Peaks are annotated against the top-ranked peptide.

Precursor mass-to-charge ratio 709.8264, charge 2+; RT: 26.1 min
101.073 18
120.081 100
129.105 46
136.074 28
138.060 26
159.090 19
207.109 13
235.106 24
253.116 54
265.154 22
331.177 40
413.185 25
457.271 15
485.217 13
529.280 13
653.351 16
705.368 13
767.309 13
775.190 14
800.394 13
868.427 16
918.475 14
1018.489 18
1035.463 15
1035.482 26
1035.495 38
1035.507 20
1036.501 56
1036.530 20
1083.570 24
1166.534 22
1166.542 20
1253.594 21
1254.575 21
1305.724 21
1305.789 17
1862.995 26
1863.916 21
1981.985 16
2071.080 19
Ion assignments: imm Q (101.07) | imm F (120.08) | y2-H2O (235.11) | y2 (253.12) | b3 (331.18) | b9-NH3 (1018.49) | b9 (1035.50) | b10 (1166.53) | b11 (1253.59)
Leading candidate: KMALNQFSDMSF (90%)
Modified residues: none | Monoisotopic mass: 1417.6370 Da | Precursor mass error: +0.9 ppm | Explained intensity: 34% | Bonds covered: 4 of 11 | Protein match: Pro-cathepsin H (CTSH, P09668) | Observed mass: 1417.638 Da

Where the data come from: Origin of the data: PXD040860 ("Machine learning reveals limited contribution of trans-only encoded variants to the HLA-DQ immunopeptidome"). Biological source: Homo sapiens. Recorded for this sample: run type: fraction series; strain: IHW09004; material: HLA-homozygous B lymphoblastoid cells; medium: RPMI with 15% fetal bovine serum and sodium pyruvate; extract: HLA-DQ-bound peptides (SPVL3 antibody affinity eluate); fraction: RP-HPLC fraction 24. Was there a digestion step? No, the peptides were measured without protease treatment. Data acquired on TripleTOF 5600.